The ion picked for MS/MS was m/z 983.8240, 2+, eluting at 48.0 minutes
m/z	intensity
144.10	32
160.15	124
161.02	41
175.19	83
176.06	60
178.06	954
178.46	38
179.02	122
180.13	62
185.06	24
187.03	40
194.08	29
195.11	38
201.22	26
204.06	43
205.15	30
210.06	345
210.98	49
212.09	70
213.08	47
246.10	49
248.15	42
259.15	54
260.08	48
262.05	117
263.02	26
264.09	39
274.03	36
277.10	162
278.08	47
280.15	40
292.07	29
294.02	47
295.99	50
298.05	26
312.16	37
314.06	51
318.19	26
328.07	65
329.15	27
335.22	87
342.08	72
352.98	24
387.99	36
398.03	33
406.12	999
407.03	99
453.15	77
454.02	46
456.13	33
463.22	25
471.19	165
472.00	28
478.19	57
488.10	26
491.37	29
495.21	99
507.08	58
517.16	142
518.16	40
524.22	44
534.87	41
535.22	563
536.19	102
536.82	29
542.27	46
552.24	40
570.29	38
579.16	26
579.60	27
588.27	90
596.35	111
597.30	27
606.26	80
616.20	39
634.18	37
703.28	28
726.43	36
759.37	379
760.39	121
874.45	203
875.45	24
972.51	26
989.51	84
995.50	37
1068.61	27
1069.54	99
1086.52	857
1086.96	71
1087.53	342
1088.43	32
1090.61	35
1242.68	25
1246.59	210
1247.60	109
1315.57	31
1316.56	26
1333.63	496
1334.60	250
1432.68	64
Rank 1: C[Pyro-carbamidomethyl]DM[Oxidation]EVSC[Carbamidomethyl]PDDYTC[Carbamidomethyl]C[Carbamidomethyl]R
Certainty: more likely than not, 75%
Observed mass: 1965.633 Da
Peaks accounted for:
175.19: y1
335.22: y2
495.21: y3
596.35: y4
759.37: y5
874.45: y6
989.51: y7
1086.52: y8
1246.59: y9
1333.63: y10
1432.68: y11
259.15: b2
406.12: b3
535.22: b4
318.19: y2-NH3
972.51: y7-NH3
1069.54: y8-NH3
1315.57: y10-H2O
517.16: b4-H2O
616.20: b5-H2O
703.28: b6-H2O
606.26: a5
407.03: b3 iso1
518.16: b4-H2O iso1
536.19: b4 iso1
597.30: y4 iso1
760.39: y5 iso1
875.45: y6 iso1
1247.60: y9 iso1
1334.60: y10 iso1

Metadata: The digesting enzyme was trypsin. For these spectra the fragmentation method was HCD. Low-resolution MS/MS; allow 0.5 m/z on fragment masses.